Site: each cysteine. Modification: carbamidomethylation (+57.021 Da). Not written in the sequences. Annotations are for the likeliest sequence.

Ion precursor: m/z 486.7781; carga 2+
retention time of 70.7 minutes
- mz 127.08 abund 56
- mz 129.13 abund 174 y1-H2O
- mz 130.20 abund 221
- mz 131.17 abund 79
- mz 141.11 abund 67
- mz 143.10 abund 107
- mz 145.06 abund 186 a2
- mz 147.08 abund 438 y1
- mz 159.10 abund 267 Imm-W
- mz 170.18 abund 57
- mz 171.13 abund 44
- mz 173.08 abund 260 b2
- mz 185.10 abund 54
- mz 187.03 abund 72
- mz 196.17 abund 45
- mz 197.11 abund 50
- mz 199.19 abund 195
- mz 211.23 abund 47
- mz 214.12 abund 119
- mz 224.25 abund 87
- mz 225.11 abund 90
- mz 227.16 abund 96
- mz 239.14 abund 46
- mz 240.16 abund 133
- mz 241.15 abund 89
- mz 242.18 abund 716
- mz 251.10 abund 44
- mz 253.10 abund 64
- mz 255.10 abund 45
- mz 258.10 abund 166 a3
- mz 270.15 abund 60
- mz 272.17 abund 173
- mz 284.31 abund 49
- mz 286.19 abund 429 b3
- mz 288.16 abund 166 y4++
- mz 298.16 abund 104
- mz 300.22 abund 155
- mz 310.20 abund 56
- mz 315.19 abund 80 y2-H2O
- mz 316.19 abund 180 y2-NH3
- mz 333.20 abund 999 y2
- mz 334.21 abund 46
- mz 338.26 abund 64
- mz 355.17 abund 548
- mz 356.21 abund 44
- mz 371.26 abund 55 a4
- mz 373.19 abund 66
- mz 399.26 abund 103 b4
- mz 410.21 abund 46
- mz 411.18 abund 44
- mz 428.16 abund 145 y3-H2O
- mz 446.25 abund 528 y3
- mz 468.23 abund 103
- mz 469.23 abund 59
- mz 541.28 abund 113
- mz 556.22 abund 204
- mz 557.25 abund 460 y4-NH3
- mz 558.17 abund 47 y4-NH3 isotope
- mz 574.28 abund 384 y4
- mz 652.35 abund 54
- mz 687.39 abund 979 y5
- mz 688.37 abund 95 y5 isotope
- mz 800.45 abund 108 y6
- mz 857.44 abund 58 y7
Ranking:
1) DGLLQLWK - 99%
Mass error: -2.4 ppm; Intensity explained: 58%; Measured neutral mass: 971.542 Da

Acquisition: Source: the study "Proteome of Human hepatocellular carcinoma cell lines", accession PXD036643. Sample origin: Homo sapiens. Conditions of this sample: run type: fraction series; strain: HCCLM3; material: cultured cells; health: hepatocellular carcinoma; medium: DMEM with 10% fetal bovine serum; extract: whole-cell lysate tryptic peptides, high-pH reversed-phase fractionated; fraction: 6. The digestion used trypsin. Instrument and fragmentation method: Q Exactive HF, HCD. Fragment m/z values are accurate only to about 0.5.